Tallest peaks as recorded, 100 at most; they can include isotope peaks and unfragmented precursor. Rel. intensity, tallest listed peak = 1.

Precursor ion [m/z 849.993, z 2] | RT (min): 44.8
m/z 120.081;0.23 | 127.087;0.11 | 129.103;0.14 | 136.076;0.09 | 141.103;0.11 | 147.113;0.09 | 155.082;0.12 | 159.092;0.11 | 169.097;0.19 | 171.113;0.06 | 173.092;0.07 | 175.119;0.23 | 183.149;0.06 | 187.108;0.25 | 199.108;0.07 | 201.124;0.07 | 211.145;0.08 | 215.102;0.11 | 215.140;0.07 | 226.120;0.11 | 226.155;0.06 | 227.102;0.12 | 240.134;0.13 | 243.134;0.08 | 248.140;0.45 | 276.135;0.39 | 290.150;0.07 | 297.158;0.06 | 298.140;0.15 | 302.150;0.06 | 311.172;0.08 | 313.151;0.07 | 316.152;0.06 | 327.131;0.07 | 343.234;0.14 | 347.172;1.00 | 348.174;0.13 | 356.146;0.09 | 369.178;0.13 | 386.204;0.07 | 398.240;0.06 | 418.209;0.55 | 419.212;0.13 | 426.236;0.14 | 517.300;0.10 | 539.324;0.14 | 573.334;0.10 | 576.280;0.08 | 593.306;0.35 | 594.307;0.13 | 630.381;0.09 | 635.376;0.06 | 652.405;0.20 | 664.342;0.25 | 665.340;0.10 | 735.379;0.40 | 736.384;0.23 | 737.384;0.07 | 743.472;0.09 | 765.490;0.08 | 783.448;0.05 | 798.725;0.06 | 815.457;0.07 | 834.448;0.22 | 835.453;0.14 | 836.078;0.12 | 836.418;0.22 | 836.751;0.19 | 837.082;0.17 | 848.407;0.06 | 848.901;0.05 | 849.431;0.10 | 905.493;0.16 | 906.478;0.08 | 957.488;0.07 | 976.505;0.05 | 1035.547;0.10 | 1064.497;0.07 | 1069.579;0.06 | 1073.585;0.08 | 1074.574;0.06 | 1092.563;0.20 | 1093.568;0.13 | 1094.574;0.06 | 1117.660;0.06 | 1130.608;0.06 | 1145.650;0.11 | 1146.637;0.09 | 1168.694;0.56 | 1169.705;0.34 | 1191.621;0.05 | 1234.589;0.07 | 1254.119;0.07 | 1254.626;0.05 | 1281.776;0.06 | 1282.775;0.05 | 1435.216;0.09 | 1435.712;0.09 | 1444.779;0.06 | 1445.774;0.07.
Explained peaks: 147.113 y1 +K; 517.300 y4 +LEQ; 630.381 y5 +L; 743.472 y6 +L; 1168.694 y10; 1281.776 y11 +I; 276.135 b2 +[Carbamidomethyl]-AF; 347.172 b3 +A; 418.209 b4 +A; 129.103 y1-18; 386.204 y3-18; 248.140 a2; 290.150 int(FAA); 313.151 int(PTN); 426.236 int(IPTN); 652.405 int(PTNILL); 120.081 imm. F; 348.174 b3 isotope; 419.212 b4 isotope; 1169.705 y10 isotope; 1282.775 y11 isotope
Proposed peptide: [Carbamidomethyl]-AFAAIPTNILLLEQK
P(correct): 0.75
Other possibilities: nothing close
Precursor neutral mass: 1697.971 Da

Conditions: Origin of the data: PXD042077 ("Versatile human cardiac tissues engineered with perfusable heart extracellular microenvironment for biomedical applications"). The sample comes from Sus scrofa domesticus. Conditions of this sample: material: decellularized heart extracellular matrix hydrogel. Digestion enzyme: trypsin. Measured on Q Exactive HF (HCD).